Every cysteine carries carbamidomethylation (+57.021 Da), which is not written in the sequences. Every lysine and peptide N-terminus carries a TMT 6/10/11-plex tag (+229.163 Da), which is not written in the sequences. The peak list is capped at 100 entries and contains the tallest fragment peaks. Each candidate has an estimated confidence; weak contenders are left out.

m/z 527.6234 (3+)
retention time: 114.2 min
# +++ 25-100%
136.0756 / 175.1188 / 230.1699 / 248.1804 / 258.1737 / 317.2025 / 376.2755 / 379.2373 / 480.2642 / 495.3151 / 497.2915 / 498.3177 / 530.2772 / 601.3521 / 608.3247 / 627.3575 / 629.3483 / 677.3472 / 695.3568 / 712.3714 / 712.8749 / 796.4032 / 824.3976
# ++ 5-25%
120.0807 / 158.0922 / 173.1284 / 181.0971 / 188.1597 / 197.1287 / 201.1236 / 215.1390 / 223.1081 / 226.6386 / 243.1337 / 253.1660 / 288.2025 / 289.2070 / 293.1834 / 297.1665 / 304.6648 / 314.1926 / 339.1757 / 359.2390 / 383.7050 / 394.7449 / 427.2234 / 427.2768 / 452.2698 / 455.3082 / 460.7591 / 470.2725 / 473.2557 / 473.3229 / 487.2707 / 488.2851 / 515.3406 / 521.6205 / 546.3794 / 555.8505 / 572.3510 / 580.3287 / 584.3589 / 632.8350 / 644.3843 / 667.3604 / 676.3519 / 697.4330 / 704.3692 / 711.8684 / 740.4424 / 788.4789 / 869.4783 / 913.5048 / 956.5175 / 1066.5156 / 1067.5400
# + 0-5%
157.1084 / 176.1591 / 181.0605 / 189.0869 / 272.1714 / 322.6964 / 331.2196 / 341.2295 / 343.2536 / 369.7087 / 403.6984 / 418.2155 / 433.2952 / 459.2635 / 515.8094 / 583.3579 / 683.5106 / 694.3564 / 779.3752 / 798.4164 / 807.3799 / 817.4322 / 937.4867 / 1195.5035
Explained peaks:
175.1188  y(1) +R
331.2196  y(2) +R
515.3406  y(4) +AL
258.1737  y(4)²⁺
644.3843  y(5) +E
322.6964  y(5)²⁺
379.2373  y(6)²⁺ +L
487.2707  y(8)²⁺ +SE
632.8350  y(10)²⁺ +YQ
317.2025  b(1) +S
480.2642  b(2) +Y
608.3247  b(3) +Q
695.3568  b(4) +S
824.3976  b(5) +E
937.4867  b(6) +L
1066.5156  b(7) +E
157.1084  y(1)-H2O
158.0922  y(1)-NH3
314.1926  y(2)-NH3
427.2768  y(3)-NH3
498.3177  y(4)-NH3
627.3575  y(5)-NH3
740.4424  y(6)-NH3
869.4783  y(7)-NH3
956.5175  y(8)-NH3
677.3472  b(4)-H2O
807.3799  b(5)-NH3
289.2070  a(1)
452.2698  a(2)
580.3287  a(3)
667.3604  a(4)
796.4032  a(5)
521.6205  prec-H2O³⁺
215.1390  internal-EL-CO
243.1337  internal-EL
341.2295  internal-ALR
470.2725  internal-EALR
136.0756  immonium Y
230.1699  intact tag
Best hit: SYQSELEALRR (99%)
Mass error: -2.4 ppm | Cleavages seen: 9 of 10 | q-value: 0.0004 | From protein: Periplakin (PPL, O60437) | Species: Homo sapiens | Neutral mass: 1579.848 Da

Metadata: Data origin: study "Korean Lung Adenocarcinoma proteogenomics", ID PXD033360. organism=Homo sapiens. Proteins were digested with trypsin. Spectra were acquired by HCD fragmentation; the instrument was Q Exactive.